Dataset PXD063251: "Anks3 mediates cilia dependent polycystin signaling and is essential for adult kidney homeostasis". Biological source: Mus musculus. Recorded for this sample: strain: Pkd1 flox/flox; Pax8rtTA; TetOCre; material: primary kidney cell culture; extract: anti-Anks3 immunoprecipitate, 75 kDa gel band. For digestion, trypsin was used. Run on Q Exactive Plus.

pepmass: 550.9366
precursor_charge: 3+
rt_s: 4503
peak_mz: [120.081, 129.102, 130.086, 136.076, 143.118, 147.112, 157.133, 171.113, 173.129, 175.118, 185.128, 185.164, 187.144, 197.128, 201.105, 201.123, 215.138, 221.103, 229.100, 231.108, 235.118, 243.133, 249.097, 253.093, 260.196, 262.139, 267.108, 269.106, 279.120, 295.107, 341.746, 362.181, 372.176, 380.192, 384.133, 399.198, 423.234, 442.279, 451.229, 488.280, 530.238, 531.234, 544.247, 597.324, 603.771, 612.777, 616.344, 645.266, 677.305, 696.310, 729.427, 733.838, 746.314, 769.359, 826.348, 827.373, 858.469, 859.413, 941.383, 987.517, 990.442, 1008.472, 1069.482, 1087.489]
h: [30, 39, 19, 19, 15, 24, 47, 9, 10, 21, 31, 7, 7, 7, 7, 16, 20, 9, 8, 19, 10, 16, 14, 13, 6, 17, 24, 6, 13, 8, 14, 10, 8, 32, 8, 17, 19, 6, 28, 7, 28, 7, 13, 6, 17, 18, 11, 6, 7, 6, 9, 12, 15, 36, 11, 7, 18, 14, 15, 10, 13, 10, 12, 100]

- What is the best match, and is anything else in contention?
  IALEHPMLTDMHDK (confident)

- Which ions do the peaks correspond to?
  {"y9": 1087.489, "a2": 157.133, "y1-18": 129.102, "y13^2+": 769.359, "internal-LEH": 380.192, "b2": 185.128, "y4": 530.238, "internal-ALEH": 451.229, "internal-EH": 267.108, "y1": 147.112, "internal-LT": 215.138, "y1-17": 130.086, "y10^2+": 612.777, "y2": 262.139, "y3": 399.198, "y10-18^2+": 603.771, "y6": 746.314, "internal-EH-18": 249.097, "internal-HD": 253.093, "y8": 990.442, "y9^2+": 544.247, "y12^2+": 733.838, "y9-18": 1069.482, "internal-LEH-18": 362.181, "internal-HP": 235.118, "internal-DMH": 384.133, "internal-PM": 229.100, "internal-LT-28": 187.144, "internal-PM-28": 201.105, "internal-LT-18": 197.128, "y11^2+": 677.305, "y5": 645.266, "internal-MH": 269.106}
Probably co-isolated: IEELQEALR, charge 2, m/z 550.80; its peaks: y1 175.118, b2 243.133, b3 372.176, y4 488.280, y5 616.344, y6 729.427, y7 858.469